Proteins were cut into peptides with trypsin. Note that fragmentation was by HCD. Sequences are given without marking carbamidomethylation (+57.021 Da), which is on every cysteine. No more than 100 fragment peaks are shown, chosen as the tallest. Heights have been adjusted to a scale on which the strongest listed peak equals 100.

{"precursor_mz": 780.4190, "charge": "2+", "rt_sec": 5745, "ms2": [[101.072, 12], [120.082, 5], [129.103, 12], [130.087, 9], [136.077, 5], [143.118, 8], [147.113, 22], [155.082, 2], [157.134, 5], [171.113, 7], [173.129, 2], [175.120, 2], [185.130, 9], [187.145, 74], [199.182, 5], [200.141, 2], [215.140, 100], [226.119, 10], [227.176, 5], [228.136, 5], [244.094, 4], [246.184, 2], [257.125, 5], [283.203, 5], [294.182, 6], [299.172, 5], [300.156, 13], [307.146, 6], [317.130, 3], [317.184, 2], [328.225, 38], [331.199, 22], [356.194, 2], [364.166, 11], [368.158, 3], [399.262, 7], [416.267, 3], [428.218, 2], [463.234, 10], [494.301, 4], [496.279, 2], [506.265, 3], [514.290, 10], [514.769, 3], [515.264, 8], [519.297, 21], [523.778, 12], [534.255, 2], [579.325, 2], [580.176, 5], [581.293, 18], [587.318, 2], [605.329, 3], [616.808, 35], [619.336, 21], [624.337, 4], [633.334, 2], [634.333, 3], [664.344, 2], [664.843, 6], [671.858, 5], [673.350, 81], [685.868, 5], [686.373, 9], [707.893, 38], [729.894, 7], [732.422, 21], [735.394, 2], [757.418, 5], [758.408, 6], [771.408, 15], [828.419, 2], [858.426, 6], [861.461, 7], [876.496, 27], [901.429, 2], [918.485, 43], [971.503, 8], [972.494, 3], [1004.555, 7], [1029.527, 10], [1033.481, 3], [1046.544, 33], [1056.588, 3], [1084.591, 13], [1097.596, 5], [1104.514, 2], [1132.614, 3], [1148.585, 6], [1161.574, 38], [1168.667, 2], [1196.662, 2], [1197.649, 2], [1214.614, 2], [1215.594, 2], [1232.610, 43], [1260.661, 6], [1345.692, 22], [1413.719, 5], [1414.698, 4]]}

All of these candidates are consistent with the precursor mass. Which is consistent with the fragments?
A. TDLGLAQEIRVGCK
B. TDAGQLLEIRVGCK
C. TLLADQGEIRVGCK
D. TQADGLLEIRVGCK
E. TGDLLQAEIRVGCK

TLLADQGEIRVGCK, choice C.

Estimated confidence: very high, 99%
Peak labels:
mz,ion
215.14,b2
673.35,y12^2
187.15,a2
918.49,y8
1232.61,y11
1161.57,y10
328.23,b3
616.81,y11^2
1046.54,y9
147.11,y1
1345.69,y12
732.42,y6
619.34,y5
581.29,y10^2
771.41,parent-H2O^2
300.16,int. LAD
101.07,imm. Q
129.10,y1-H2O
523.78,y9^2
364.17,y3
463.23,y4
1029.53,y9-NH3
514.29,b5
130.09,y1-NH3
185.13,int. LA
515.26,y9-NH3^2
399.26,b4
861.46,y7
729.89,y13^2
664.84,y12-NH3^2
307.15,y2
227.18,int. LL
157.13,int. LA-CO
1097.60,b10
199.18,int. LL-CO
1413.72,b13
624.34,b6-H2O
244.09,int. DQ
514.77,y9-H2O^2
317.13,int. VGC
1196.66,b11
1168.67,a11
496.28,b5-H2O
1215.59,y11-NH3
428.22,int. LADQ
664.34,y12-H2O^2
828.42,b8